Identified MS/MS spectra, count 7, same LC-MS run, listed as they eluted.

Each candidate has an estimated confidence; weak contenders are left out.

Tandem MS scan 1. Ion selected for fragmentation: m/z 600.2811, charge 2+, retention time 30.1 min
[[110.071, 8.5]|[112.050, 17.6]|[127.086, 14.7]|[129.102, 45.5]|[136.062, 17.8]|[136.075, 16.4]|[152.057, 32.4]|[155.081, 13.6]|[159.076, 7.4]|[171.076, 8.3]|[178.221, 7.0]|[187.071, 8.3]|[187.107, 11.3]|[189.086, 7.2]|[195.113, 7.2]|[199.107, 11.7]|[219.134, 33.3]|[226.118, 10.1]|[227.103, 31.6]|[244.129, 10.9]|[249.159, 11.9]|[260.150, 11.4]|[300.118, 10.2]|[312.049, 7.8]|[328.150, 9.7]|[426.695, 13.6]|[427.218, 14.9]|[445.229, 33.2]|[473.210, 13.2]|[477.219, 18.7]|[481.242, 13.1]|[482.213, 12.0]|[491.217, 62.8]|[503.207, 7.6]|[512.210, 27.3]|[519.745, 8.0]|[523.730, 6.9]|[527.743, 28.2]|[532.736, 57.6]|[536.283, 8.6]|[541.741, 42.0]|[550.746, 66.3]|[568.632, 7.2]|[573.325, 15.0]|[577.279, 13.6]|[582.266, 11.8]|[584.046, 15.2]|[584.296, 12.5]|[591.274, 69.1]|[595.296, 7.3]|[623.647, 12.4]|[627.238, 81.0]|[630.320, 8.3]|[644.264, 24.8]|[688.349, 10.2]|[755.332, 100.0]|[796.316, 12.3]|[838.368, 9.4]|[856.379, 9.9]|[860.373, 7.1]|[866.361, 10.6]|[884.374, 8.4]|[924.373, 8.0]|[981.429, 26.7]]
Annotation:
ion	m/z
y2 +TV	219.13
y4 +PE	445.23
y5 +K	573.33
y6 +D	688.35
b4	512.21
b5 +D	627.24
b6 +K	755.33
b7^2 +P	426.70
b8 +E	981.43
b8^2	491.22
b9^2 +T	541.74
y4-H2O	427.22
b8-H2O^2	482.21
b9-H2O^2	532.74
precursor-H2O^2	591.27
internal PE-CO	199.11
internal PE	227.10
internal DK	244.13
internal PET	328.15
Suggested sequence: [-17.0265]-QREDDKPETV
Confidence in the match: 99%
Modifications: cyclisation to pyroglutamate on the N-terminus
Precursor error: +0.9 ppm
Intensity explained: 51%
Backbone bonds with an ion: 6 of 9
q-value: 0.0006

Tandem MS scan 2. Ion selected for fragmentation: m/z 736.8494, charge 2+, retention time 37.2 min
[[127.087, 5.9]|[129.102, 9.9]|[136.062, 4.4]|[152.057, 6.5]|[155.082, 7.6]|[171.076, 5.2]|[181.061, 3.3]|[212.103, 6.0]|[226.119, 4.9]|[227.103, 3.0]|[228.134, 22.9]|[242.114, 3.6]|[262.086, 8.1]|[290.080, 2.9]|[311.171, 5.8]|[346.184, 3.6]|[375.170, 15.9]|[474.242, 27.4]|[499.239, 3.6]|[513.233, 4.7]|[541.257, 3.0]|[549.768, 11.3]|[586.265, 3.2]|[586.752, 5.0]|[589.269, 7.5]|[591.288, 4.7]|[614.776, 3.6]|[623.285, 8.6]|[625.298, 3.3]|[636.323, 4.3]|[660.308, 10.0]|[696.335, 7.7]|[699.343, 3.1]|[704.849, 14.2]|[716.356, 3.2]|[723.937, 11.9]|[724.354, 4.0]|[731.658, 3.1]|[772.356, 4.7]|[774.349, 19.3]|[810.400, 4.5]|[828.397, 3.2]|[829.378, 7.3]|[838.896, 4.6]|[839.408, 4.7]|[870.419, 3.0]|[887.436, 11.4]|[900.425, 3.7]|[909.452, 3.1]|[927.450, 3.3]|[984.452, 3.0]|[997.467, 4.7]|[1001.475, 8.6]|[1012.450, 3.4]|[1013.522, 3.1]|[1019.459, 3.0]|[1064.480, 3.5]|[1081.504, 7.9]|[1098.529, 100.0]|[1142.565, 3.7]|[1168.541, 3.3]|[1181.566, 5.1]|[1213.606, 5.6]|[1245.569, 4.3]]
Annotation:
ion	m/z
y3 +RNG	346.18
y4 +Q	474.24
y5 +D	589.27
y6 +A	660.31
y7 +N	774.35
y8 +L	887.44
y9 +N	1001.48
y10 +P	1098.53
y10^2	549.77
y11 +M[+15.9949]	1245.57
y11^2	623.29
b2 +LN	228.13
b3 +M[+15.9949]	375.17
b5 +PN	586.27
b6 +L	699.34
y9-NH3	984.45
y10-NH3	1081.50
y10-NH3^2	541.26
y11-CH4SO	1181.57
y11-CH4SO^2	591.29
y11-NH3^2	614.78
b3-CH4SO	311.17
precursor-CH4SO^2	704.85
internal PN	212.10
internal NM[+15.9949]	262.09
internal PNLNAD	625.30
Suggested sequence: LNM[+15.9949]PNLNADQRNG
Confidence in the match: 99%
Modifications: oxidation on M3
Precursor error: +0.3 ppm
Intensity explained: 64%
Backbone bonds with an ion: 9 of 12
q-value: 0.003

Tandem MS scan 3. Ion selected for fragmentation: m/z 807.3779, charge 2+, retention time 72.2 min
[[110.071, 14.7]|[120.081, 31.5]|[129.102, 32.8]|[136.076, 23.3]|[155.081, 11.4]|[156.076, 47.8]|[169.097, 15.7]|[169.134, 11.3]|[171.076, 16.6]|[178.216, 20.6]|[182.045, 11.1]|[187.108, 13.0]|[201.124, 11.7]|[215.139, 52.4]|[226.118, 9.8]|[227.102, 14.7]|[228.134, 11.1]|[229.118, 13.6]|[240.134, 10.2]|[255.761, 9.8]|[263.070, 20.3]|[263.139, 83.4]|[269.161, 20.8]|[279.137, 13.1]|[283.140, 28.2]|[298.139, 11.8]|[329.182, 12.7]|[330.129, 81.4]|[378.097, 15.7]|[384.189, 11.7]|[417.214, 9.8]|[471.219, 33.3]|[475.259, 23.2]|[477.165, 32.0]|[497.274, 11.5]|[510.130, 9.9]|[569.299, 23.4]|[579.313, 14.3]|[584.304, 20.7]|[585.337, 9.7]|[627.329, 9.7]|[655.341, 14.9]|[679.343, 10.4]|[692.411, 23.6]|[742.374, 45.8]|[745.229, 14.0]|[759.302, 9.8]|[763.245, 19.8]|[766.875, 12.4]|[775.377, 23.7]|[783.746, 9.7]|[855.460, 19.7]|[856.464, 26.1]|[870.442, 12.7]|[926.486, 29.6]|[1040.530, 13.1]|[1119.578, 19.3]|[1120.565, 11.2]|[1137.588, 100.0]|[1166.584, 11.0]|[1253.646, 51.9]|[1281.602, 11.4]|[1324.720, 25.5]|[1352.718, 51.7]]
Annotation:
ion	m/z
y1 +H	156.08
y2 +L	269.16
y3 +D	384.19
y4 +S	471.22
y5 +L	584.30
y6 +A	655.34
y7 +S	742.37
y8 +L	855.46
y9 +A	926.49
y10 +N	1040.53
y11 +P	1137.59
y11^2	569.30
b3 +VDD	330.13
b4 +M[+15.9949]	477.17
b7 +PNA	759.30
y11-H2O	1119.58
y11-NH3	1120.57
b13-CH4SO	1281.60
a2	187.11
precursor-CH4SO^2	775.38
internal PNA	283.14
internal DDM[+15.9949]	378.10
Imm-H	110.07
Suggested sequence: VDDM[+15.9949]PNALSALSDLH
Confidence in the match: 99%
Modifications: oxidation on M4
Precursor error: +0.6 ppm
Intensity explained: 44%
Backbone bonds with an ion: 12 of 14
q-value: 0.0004

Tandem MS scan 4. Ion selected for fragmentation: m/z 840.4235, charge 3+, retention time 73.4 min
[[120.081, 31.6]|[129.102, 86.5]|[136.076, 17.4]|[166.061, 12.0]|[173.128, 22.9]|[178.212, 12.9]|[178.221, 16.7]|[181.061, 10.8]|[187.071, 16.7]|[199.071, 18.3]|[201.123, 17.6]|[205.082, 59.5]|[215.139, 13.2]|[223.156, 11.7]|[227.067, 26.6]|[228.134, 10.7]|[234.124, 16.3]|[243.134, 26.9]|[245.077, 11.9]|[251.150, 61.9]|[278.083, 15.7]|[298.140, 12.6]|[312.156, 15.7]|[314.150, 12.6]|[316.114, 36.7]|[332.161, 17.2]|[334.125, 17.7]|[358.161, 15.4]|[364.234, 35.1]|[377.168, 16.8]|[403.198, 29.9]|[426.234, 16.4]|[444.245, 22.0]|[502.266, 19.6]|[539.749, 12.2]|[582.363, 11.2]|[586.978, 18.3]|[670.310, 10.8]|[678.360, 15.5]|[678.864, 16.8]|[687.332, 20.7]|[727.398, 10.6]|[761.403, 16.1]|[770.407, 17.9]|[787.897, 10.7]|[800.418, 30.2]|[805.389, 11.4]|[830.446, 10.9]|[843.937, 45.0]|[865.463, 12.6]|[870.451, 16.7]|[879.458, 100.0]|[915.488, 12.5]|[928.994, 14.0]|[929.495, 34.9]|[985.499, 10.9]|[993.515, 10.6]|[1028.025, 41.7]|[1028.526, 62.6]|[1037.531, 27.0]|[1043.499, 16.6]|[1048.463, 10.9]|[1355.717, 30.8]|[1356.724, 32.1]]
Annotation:
ion	m/z
y2 +DA	205.08
y3 +E	334.13
b4	444.25
b6 +NE	687.33
b7 +I	800.42
b9 +NE	1043.50
b12 +KIA	1355.72
b12^2	678.36
b14^2 +PS	770.41
b15^2 +F	843.94
b16^2 +A	879.46
b17^2 +V	928.99
b18^2 +E	993.52
y2-H2O	187.07
y3-H2O	316.11
b4-H2O	426.23
b6-NH3	670.31
b14-H2O^2	761.40
b16-H2O^2	870.45
b19-H2O^2	1028.03
b19-NH3^2	1028.53
internal SI-CO	173.13
internal SI	201.12
internal EI-CO	215.14
internal ED-H2O	227.07
internal LN	228.13
internal EI	243.13
internal ED	245.08
internal PSF-H2O	314.15
internal PSF	332.16
internal IED	358.16
internal APSF	403.20
internal PSFAV	502.27
Imm-F	120.08
b12^2 iso1	678.86
b12 iso1	1356.72
Suggested sequence: SDKLNEINEKIAPSFAVESIEDA
Confidence in the match: 99%
Modifications: none
Precursor error: +1.9 ppm
Intensity explained: 62%
Backbone bonds with an ion: 12 of 22
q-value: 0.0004

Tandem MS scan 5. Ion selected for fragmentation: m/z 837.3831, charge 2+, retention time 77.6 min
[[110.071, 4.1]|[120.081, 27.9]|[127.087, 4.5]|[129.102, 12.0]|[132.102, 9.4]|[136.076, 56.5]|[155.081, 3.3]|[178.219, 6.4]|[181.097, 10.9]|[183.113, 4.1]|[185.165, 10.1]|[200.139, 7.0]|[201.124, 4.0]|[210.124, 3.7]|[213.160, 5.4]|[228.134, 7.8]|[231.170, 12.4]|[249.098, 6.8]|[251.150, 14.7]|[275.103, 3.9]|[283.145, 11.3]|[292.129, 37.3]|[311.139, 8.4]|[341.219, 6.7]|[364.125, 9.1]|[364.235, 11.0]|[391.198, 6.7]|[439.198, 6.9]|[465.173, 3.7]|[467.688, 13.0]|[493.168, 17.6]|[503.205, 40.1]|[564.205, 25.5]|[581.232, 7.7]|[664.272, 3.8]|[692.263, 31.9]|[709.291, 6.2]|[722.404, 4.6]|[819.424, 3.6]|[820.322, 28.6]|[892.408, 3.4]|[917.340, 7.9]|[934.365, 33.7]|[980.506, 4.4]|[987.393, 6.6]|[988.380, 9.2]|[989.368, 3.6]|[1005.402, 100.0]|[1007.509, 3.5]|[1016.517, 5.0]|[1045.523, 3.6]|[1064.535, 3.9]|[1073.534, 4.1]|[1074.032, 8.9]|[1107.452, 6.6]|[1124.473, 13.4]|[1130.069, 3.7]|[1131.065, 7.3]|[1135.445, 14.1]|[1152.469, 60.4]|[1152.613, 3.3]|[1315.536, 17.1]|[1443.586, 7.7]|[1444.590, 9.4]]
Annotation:
ion	m/z
y1 +L	132.10
y2 +V	231.17
b2 +[-17.0265]-QH	249.10
b3 +D	364.13
b4 +E	493.17
b5 +A	564.21
b6 +Q	692.26
b7 +Q	820.32
b8 +N	934.37
b8^2	467.69
b9 +A	1005.40
b9^2	503.21
b10 +F	1152.47
b11 +Y	1315.54
b12 +Q	1443.59
y2-H2O	213.16
y3-H2O	341.22
b8-NH3	917.34
b9-H2O	987.39
b9-NH3	988.38
b10-NH3	1135.45
a4	465.17
a6	664.27
a10	1124.47
internal QV-CO	200.14
internal QV	228.13
internal FY-CO	283.15
internal YQ	292.13
internal FY	311.14
internal YQV	391.20
internal FYQ	439.20
Imm-H	110.07
Imm-F	120.08
Imm-Y	136.08
b12 iso1	1444.59
Suggested sequence: [-17.0265]-QHDEAQQNAFYQVL
Confidence in the match: 99%
Modifications: cyclisation to pyroglutamate on the N-terminus
Precursor error: +2.1 ppm
Intensity explained: 80%
Backbone bonds with an ion: 12 of 13
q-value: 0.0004

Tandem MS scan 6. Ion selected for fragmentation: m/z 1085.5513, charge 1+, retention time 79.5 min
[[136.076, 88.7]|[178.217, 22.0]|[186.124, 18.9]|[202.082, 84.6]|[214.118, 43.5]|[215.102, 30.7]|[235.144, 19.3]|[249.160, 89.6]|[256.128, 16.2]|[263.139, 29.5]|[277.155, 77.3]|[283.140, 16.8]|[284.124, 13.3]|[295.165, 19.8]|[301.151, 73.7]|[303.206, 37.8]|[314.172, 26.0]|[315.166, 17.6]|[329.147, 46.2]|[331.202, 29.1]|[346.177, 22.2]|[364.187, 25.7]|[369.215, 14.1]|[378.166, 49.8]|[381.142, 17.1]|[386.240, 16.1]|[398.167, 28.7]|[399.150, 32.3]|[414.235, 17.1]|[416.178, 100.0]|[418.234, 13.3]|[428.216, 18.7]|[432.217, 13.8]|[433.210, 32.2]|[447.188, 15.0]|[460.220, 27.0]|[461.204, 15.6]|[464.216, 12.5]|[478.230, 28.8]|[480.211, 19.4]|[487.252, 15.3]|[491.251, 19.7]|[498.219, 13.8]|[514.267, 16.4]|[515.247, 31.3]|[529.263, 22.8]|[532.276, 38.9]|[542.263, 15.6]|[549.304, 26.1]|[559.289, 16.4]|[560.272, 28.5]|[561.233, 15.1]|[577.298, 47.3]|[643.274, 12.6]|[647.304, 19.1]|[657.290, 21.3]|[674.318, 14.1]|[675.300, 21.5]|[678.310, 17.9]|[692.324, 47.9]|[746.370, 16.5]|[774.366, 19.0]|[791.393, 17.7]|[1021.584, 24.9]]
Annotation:
ion	m/z
y2 +YL	295.17
b2 +YL	277.16
b3 +S	364.19
b4 +N	478.23
b5 +V	577.30
b6 +D	692.32
b7 +V	791.39
y4-H2O	491.25
b4-H2O	460.22
b4-NH3	461.20
b5-H2O	559.29
b5-NH3	560.27
b6-H2O	674.32
b6-NH3	675.30
b7-NH3	774.37
a2	249.16
a5	549.30
internal SNV-H2O	283.14
internal SNV	301.15
internal VDV	314.17
internal LSN	315.17
internal NVD	329.15
internal DVY	378.17
internal LSNV	414.24
internal SNVD	416.18
internal NVDV	428.22
Imm-Y	136.08
Suggested sequence: YLSNVDVYL
Confidence in the match: 99%
Modifications: none
Precursor error: -0.0 ppm
Intensity explained: 54%
Backbone bonds with an ion: 6 of 8
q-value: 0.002

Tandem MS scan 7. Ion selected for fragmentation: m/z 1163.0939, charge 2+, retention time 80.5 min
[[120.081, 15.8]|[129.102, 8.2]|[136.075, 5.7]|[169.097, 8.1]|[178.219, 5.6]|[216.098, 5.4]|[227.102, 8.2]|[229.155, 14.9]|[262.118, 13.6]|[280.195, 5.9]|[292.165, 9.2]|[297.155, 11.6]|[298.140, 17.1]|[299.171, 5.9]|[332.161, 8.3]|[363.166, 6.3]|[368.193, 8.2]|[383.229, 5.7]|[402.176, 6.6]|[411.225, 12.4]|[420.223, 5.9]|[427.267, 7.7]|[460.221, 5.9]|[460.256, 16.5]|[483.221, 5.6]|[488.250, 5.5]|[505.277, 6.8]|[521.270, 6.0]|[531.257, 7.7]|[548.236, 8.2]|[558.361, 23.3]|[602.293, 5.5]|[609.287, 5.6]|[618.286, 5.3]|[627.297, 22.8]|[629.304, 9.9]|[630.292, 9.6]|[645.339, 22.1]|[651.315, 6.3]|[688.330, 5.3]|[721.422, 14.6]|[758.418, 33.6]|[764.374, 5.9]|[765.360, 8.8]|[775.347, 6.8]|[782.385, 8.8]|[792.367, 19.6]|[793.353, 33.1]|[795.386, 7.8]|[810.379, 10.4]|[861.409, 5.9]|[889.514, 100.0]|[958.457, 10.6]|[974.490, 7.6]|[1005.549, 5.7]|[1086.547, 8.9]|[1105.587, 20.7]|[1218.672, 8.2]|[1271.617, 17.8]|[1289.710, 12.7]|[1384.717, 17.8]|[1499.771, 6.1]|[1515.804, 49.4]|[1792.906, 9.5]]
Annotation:
ion	m/z
y5	558.36
y6 +Y	721.42
y8 +PA	889.51
y10 +TD	1105.59
y11 +I	1218.67
y12 +A	1289.71
y14 +PE	1515.80
y17 +GGY	1792.91
b2 +FN	262.12
b3 +T	363.17
b8	810.38
b4-H2O	402.18
b7-H2O	629.30
b7-NH3	630.29
b8-H2O	792.37
b8-NH3	793.35
a8	782.39
internal PA	169.10
internal NT	216.10
internal PE	227.10
internal YK	292.17
internal PEA	298.14
internal GQI	299.17
internal PAY	332.16
internal PEAI	411.23
internal AYKG	420.22
internal KGQI	427.27
internal PAYK	460.26
internal PEAITD	627.30
internal PAYKGQ	645.34
Imm-F	120.08
Imm-Y	136.08
Suggested sequence: FNTGLGGYPEAITDPAYKGQIL
Confidence in the match: 90%
Modifications: none
Precursor error: +1.9 ppm
Intensity explained: 66%
Backbone bonds with an ion: 10 of 21
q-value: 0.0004

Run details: Organism(s): Homo sapiens. The sample: extract: HLA-I bound peptides (immunoprecipitation). Sample preparation did not include digestion with a protease. Setup: Orbitrap Fusion Lumos, HCD.